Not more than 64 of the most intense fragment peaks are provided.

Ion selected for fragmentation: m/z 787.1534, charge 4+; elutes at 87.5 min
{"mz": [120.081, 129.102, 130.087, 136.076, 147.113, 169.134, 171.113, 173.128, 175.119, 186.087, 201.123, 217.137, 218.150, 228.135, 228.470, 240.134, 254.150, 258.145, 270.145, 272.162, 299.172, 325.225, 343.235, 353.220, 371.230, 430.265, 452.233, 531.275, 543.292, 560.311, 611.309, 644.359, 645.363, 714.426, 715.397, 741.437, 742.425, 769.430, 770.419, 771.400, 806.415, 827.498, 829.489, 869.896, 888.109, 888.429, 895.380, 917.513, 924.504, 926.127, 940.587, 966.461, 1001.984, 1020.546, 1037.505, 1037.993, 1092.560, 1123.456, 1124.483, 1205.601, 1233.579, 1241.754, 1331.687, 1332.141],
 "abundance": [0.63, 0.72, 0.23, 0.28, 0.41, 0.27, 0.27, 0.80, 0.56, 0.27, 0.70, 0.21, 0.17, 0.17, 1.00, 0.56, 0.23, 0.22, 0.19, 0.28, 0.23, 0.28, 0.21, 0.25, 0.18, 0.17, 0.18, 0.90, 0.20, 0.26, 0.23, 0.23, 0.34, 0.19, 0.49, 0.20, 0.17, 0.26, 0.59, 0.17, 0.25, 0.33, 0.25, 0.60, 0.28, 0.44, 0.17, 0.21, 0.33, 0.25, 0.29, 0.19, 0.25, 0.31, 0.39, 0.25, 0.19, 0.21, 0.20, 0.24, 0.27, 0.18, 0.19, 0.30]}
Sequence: LGTVLPVIEKEIDPENFKDIMEETEEK
Confidence in the match: high
Next best: none close
Modified residues: none | Formula: C139H225N31O49S | Bonds covered: 8 of 26 | Protein: Small subunit processome component 20 homolog (UTP20, O75691) | Location: 2403-2429 | Residues whose order the peaks leave open: L1-G2, P6-V7, I8-D13, P14-I20, M21-E26
Matched peaks:
147.113: y1+
895.380: y7+
869.896: y14++
1233.579: y20++
888.109: y22+++
171.113: b2+
272.162: b3+
371.230: b4+
129.102: y1-H2O+
130.087: y1-NH3+
258.145: y2-H2O+
254.150: b3-H2O+
353.220: b4-H2O+
343.235: a4+
120.081: imm. F

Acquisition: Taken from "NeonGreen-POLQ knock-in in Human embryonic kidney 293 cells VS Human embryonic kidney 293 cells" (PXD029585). The biological source of the sample is Homo sapiens. Proteins were proteolysed with trypsin. Fragment spectra were generated by HCD and measured on Orbitrap Exploris 480.